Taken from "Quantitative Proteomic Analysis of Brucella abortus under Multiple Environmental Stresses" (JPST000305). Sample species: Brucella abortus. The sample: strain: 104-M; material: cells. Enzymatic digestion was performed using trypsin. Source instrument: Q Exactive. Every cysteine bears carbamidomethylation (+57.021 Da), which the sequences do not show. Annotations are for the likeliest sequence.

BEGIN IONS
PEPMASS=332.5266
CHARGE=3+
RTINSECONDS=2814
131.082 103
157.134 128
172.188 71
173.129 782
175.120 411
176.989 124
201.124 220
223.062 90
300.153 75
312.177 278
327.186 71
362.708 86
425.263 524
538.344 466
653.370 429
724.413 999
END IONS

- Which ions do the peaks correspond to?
  y1 = 175.120 | y2 = 312.177 | y3 = 425.263 | y4 = 538.344 | y5 = 653.370 | y5^2+ = 327.186 | y6 = 724.413 | y6^2+ = 362.708 | a2 = 131.082 | internal SI-CO = 173.129 | internal SI = 201.124 | internal IAD = 300.153

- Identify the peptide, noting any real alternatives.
  ASIADILHR
Estimated confidence: near certain, 99%

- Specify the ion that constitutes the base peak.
  For m/z 724.413, the assignment is y6: the last 6 residues (ADILHR), charge 1+.